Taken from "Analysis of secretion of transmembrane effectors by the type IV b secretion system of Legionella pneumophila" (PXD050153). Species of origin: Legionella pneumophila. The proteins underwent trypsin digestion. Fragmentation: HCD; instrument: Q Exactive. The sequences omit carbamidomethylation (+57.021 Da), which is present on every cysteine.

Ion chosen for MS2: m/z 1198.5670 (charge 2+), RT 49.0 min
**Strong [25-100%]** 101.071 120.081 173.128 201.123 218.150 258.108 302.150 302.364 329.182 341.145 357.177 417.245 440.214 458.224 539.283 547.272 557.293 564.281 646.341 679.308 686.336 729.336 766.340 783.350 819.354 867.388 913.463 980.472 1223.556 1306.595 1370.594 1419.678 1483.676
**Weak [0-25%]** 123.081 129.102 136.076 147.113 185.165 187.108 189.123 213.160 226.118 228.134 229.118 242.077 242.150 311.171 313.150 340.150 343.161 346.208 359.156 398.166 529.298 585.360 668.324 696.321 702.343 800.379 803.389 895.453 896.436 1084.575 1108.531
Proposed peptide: SLQEVENIIM(ox)DQLTSDM(ox)AQAK
Assignment confidence: almost certain, 99%
Mods: oxidation on M10 and oxidation on M17
Formula: C98H166N26O39S2
Calculated monoisotopic mass: 2395.1247 Da
Mass error: -2.2 ppm
Explained intensity: 70%
Protein: Periplasmic chaperone PpiD (JBJ86_07665, A0AAN5PJ34)
Position in protein: 371-391
Protein's organism: Legionella pneumophila
Observed mass: 2395.119 Da
Stretches of unproven order: S1-L2
Peak identities: Imm-Q at 101.071, y1-H2O at 129.102, y1 at 147.113, a2 at 173.128, b2 at 201.123, y2 at 218.150, int(NI) at 228.134, int(EV) at 229.118, int(LQ) at 242.150, int(QE) at 258.108, b3-H2O at 311.171, b3 at 329.182, int(VEN) at 343.161, y3 at 346.208, int(QEV) at 357.177, y4 at 417.245, b4-H2O at 440.214, b4 at 458.224, a5 at 529.298, b5-H2O at 539.283, b5 at 557.293, y5 at 564.281, b6-H2O at 668.324, y6 at 679.308, b6 at 686.336, y7-CH4SO at 702.343, y7 at 766.340, b7-NH3 at 783.350, b7 at 800.379, y8-CH4SO at 803.389, y8 at 867.388, b8-H2O at 895.453, b8-NH3 at 896.436, b8 at 913.463, y9 at 980.472, y10 at 1108.531, y11 at 1223.556, y12-CH4SO at 1306.595, y12 at 1370.594, y13-CH4SO at 1419.678, y13 at 1483.676